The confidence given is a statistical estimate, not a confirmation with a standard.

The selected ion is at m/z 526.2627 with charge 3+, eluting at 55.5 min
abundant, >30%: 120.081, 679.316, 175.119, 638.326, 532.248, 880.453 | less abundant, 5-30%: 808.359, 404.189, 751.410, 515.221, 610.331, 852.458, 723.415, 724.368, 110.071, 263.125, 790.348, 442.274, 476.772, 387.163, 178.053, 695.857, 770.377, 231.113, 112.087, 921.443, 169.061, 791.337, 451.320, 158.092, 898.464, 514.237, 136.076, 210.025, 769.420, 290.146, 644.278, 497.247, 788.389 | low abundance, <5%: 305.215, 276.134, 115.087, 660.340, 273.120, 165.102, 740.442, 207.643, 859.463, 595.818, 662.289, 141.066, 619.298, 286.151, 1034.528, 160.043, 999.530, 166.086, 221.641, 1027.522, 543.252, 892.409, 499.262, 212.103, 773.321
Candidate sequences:
* EGAERLLEFQNDR: 0.99
Mods: none | Molecular formula: C66H105N21O24 | Calculated mass: 1575.7641 Da | Share of listed intensity explained: 73% | Bond coverage: 12 of 12 | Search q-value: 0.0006 | Precursor neutral mass: 1575.766 Da
Fragment matches:
imm. R-NH3 112.087
imm. F 120.081
y1-NH3 158.092
b2-H2O 169.061
y1 175.119
b5-H2O²⁺ 263.125
y2-NH3 273.120
FQ internal 276.134
ER internal 286.151
y2 290.146
y3-NH3 387.163
y3 404.189
y4-H2O 514.237
y4-NH3 515.221
y4 532.248
b5 543.252
y9²⁺ 595.818
b6-H2O 638.326
y10²⁺ 660.340
y5-NH3 662.289
y5 679.316
y11²⁺ 695.857
y12²⁺ 724.368
b7-H2O 751.410
b7 769.420
y6-H2O 790.348
y6-NH3 791.337
y6 808.359
b8-H2O 880.453
b8 898.464
y7 921.443
b9-H2O 1027.522
y8 1034.528

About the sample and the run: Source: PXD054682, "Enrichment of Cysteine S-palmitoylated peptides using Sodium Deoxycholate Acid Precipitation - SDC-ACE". Species in the dataset: Acyrthosiphon pisum and Mus musculus. The sample: material: tissue membrane protein fraction (pooled TMT mix of six tissues); tmt channels: kidney, heart, brain, liver, brown adipose tissue, white adipose tissue (2 replicates each), tissue mixture; extract: SDC-ACE enriched de-palmitoylated peptides; method: TMTpro labelling, high pH RP fractionation, Orbitrap Exploris 480, HCD; fraction: high pH fraction 04. Proteins were proteolysed with trypsin. Fragment ions were generated by HCD.